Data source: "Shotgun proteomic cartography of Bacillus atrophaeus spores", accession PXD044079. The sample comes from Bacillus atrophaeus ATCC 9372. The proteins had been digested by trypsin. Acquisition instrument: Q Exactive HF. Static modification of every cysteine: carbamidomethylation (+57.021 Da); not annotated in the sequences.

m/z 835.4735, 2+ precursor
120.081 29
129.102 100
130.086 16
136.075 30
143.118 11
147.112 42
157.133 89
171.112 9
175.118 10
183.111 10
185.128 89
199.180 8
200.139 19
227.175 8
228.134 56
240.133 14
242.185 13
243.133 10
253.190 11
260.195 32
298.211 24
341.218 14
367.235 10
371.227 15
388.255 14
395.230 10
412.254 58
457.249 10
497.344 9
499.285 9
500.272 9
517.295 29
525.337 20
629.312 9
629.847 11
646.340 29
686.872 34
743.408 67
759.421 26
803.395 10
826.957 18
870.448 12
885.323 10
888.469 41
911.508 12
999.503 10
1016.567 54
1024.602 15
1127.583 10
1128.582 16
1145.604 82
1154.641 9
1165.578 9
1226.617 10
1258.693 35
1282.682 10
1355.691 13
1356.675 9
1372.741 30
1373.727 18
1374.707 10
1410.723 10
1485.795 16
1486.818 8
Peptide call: AILNIEKELEEQLK
How sure: 99%
Could also be: none
Mods: none | Formula: C74H128N18O25 | Theoretical neutral mass: 1668.9298 Da | Error: +1.6 ppm | Explained intensity: 83% | Bonds covered: 12 of 13 | Source protein: UvrABC system protein B (uvrB, A0ABM5M1J6) | Species: Bacillus atrophaeus
Ions assigned: y1 at 147.112 | y2 at 260.195 | y3 at 388.255 | y4 at 517.295 | y5 at 646.340 | y6 at 759.421 | y7 at 888.469 | y8 at 1016.567 | y9 at 1145.604 | y10 at 1258.693 | y10^2 at 629.847 | y11 at 1372.741 | y11^2 at 686.872 | y12 at 1485.795 | y12^2 at 743.408 | b2 at 185.128 | b3 at 298.211 | b4 at 412.254 | b5 at 525.337 | b8 at 911.508 | b9 at 1024.602 | b11 at 1282.682 | b12 at 1410.723 | y1-H2O at 129.102 | y1-NH3 at 130.086 | y2-H2O at 242.185 | y3-NH3 at 371.227 | y4-H2O at 499.285 | y4-NH3 at 500.272 | y5-NH3 at 629.312 | y7-H2O at 870.448 | y9-H2O at 1127.583 | y9-NH3 at 1128.582 | y11-NH3 at 1355.691 | b4-NH3 at 395.230 | a2 at 157.133 | a5 at 497.344 | p-NH3^2 at 826.957 | IL-CO internal at 199.180 | LN-CO internal at 200.139 | IL internal at 227.175 | LN internal at 228.134 | IE internal at 243.133 | ILN internal at 341.218